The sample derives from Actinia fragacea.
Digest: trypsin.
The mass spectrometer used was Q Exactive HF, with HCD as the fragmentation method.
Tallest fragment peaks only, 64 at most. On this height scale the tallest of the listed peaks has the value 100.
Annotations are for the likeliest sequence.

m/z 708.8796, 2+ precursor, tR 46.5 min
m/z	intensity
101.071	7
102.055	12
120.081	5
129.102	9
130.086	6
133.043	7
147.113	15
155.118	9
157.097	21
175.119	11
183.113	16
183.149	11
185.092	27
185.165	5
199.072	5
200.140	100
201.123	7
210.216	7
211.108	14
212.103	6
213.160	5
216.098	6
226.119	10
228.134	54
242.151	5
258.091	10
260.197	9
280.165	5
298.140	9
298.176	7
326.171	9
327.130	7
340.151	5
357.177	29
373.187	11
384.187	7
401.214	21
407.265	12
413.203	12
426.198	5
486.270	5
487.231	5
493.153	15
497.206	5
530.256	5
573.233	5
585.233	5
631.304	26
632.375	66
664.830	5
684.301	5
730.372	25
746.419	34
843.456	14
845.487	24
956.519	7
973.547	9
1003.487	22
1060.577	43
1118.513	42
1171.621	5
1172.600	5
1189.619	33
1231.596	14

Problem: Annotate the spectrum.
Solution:
101.071 → imm(Q)
102.055 → imm(E)
120.081 → imm(F)
129.102 → y1-H2O
130.086 → y1-NH3
147.113 → y1
200.140 → a2
211.108 → b2-NH3
212.103 → NP internal
216.098 → SQ internal
226.119 → PQ internal
228.134 → b2
260.197 → y2
340.151 → b3-NH3
357.177 → b3
373.187 → PQF internal
407.265 → y3
426.198 → b4-H2O
486.270 → PQFL internal
487.231 → NPQF internal
632.375 → y5
746.419 → y6
845.487 → y7
956.519 → y8-NH3
973.547 → y8
1060.577 → y9
1171.621 → y10-H2O
1172.600 → y10-NH3
1189.619 → y10

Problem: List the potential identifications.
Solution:
* NLESQVNPQFLK, probability 99%

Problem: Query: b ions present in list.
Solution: b2 and b3.

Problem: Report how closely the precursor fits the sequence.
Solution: Calculation gives m/z 708.8777, hence an error of +2.7 ppm.